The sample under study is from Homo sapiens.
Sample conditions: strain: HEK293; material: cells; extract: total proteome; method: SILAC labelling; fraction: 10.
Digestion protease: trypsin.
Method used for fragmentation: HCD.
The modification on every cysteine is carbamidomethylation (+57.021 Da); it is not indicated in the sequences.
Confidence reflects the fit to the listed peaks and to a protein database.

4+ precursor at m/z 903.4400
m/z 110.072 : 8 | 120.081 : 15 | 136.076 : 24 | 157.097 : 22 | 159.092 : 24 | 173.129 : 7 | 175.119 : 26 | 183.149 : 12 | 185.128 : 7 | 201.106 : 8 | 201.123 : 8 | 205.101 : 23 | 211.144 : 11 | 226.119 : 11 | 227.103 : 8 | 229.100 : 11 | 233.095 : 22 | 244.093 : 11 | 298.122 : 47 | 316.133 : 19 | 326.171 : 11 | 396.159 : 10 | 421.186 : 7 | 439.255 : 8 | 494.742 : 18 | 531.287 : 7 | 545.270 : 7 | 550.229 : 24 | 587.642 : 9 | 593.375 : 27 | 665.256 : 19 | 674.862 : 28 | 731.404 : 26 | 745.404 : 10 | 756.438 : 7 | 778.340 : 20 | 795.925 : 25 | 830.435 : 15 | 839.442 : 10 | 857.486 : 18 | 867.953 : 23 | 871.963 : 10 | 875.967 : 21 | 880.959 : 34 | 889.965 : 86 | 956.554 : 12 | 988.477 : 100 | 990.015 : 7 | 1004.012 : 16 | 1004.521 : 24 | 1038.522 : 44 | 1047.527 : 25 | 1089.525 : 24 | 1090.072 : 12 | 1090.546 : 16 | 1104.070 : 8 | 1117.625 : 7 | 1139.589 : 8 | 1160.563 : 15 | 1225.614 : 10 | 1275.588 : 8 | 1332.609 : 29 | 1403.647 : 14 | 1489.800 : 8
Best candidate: QRLTPRPSPSPMIESTPMSIAGDATPLLDEMDR as its M+1 isotope (probable)
Chemical formula: C152H253N43O52S3
Theoretical neutral mass: 3608.7637 Da
Cleavages seen: 18 of 32
Precursor neutral mass: 3609.731 Da (M+1 peak)
Annotated peaks: y1 at 175.119; y3 at 421.186; y4 at 550.229; y5 at 665.256; y6 at 778.340; y8 at 988.477; y8^2 at 494.742; y9 at 1089.525; y9^2 at 545.270; y10 at 1160.563; y11 at 1275.588; y12 at 1332.609; y13 at 1403.647; b12^2 at 674.862; b13^2 at 731.404; b14^2 at 795.925; b15^2 at 839.442; b16^2 at 889.965; b18^2 at 1004.012; b19^2 at 1047.527; b20^2 at 1104.070; b21^2 at 1139.589; b23^2 at 1225.614; b15-18^2 at 830.435; b16-18^2 at 880.959; b19-18^2 at 1038.522; int SI-28 at 173.129; int PL-28 at 183.149; int IA at 185.128; int PM-28 at 201.106; int SI at 201.123; int PL at 211.144; int PM at 229.100; int AGD at 244.093; int SPM-18 at 298.122; int SPM at 316.133; int PLLD at 439.255; b18^2 isotope at 1004.521